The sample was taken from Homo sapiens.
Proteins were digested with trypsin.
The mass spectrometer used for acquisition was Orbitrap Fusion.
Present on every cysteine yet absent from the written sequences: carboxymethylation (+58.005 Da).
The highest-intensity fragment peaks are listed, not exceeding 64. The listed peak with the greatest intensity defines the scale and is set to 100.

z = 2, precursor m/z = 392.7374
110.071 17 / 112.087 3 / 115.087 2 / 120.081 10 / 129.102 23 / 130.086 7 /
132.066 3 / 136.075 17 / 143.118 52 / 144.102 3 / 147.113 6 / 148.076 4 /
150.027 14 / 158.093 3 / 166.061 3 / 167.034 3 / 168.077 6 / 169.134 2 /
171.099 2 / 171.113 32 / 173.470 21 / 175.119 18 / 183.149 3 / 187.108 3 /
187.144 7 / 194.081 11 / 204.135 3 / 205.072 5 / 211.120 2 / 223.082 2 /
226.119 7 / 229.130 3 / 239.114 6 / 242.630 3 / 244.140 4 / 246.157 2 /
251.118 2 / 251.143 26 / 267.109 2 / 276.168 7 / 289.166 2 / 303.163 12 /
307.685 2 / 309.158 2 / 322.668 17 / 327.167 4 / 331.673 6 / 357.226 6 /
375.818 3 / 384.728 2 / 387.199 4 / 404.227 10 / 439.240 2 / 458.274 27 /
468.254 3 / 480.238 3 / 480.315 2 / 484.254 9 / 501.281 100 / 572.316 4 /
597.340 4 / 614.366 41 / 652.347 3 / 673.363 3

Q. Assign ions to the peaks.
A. 175.12 = y1, 276.17 = y2, 404.23 = y3, 501.28 = y4, 251.14 = y4++, 614.37 = y5, 307.69 = y5++, 357.23 = y6++, 171.11 = b2, 158.09 = y1-NH3, 387.20 = y3-NH3, 484.25 = y4-NH3, 242.63 = y4-NH3++, 597.34 = y5-NH3, 143.12 = a2, 226.12 = int PQ, 309.16 = int PQT-H2O, 327.17 = int PQT, 112.09 = Imm-R-NH3

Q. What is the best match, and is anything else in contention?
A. AVLPQTR
Posterior probability: 0.99
Alternatives: none found

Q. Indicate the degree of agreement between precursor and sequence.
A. The mass error is -0.1 ppm, as the calculated m/z is 392.7374.

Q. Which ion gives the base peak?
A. m/z 501.281 = y4; the last 4 residues (PQTR), charge 1+.

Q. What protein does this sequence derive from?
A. Disintegrin and metalloproteinase domain-containing protein 9 (ADAM9, Q13443), residues 206 to 212.

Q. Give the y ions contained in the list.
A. y1, y2, y3, y4, y5 and y6.